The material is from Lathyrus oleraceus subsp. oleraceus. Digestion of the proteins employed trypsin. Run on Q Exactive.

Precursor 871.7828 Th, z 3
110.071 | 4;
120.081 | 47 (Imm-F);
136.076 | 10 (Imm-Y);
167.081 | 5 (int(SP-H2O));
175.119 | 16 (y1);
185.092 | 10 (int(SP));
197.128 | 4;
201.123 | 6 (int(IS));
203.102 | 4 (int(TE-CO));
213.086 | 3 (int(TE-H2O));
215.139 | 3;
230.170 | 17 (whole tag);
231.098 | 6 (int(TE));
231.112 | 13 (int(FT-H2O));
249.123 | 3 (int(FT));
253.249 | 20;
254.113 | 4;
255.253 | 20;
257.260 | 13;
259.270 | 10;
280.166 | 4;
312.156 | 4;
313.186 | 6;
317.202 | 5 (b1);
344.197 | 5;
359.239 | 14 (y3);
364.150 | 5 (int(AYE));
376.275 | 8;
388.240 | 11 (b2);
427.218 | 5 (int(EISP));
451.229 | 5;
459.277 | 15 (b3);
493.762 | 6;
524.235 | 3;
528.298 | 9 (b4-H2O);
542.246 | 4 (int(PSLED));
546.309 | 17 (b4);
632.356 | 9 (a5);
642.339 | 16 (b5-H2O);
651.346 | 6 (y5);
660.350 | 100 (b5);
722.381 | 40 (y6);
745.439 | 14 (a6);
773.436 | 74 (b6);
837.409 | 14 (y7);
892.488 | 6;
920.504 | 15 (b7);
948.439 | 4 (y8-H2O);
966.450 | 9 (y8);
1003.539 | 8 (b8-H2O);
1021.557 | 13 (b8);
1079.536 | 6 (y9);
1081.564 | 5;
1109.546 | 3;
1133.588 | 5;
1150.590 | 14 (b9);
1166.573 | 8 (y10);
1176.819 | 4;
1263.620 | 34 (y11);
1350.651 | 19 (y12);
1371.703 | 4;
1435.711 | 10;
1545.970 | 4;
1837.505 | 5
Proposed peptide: (+229.16)-SAASNLFTEISPSLEDAYEALR (0.99)
Formula: C112[13C]4H182N27[15N]O40; Explained intensity: 79%; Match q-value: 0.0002; Observed mass: 2612.327 Da